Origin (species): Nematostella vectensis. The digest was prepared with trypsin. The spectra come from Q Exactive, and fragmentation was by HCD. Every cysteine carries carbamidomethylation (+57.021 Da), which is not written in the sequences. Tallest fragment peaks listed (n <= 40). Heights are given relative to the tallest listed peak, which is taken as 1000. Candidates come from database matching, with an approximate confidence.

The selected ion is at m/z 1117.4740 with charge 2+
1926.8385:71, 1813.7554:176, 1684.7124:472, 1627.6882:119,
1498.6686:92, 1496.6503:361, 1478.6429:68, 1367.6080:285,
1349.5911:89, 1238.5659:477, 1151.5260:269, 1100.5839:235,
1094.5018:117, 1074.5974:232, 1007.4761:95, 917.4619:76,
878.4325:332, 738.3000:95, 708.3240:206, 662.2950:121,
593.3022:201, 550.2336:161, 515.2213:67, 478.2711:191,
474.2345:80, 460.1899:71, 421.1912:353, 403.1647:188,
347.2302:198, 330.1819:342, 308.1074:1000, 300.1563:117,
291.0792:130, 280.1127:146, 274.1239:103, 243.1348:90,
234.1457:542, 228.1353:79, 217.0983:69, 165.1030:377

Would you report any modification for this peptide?
Modifications to report: none.

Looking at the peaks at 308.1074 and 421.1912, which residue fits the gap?
The separation is 113.0838, consistent with leucine or isoleucine (L/I) at residue mass 113.0841.

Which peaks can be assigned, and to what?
[(234.1457, "y2"), (347.2302, "y3"), (478.2711, "y4"), (593.3022, "y5"), (708.3240, "y6"), (878.4325, "y8"), (1007.4761, "y9"), (1094.5018, "y10"), (1151.5260, "y11"), (1238.5659, "y12"), (1367.6080, "y13"), (1496.6503, "y14"), (1627.6882, "y15"), (1684.7124, "y16"), (1813.7554, "y17"), (1926.8385, "y18"), (308.1074, "b2"), (421.1912, "b3"), (550.2336, "b4"), (738.3000, "b6"), (1349.5911, "y13-H2O"), (1478.6429, "y14-H2O"), (280.1127, "a2"), (243.1348, "int. LE"), (274.1239, "int. CL"), (300.1563, "int. LEG"), (403.1647, "int. CLE"), (460.1899, "int. CLEG")]

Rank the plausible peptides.
- FCLEGMEESGSEGLDDMISK (0.99)

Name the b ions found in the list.
b2, b3, b4 and b6.

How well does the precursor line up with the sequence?
From the calculated m/z, 1117.4685, an error of +4.9 ppm follows.

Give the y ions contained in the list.
y2, y3, y4, y5, y6, y8, y9, y10, y11, y12, y13, y14, y15, y16, y17 and y18.

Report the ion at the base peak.
The signal at m/z 308.1074 is annotated b2: the first 2 residues (FC), charge 1+.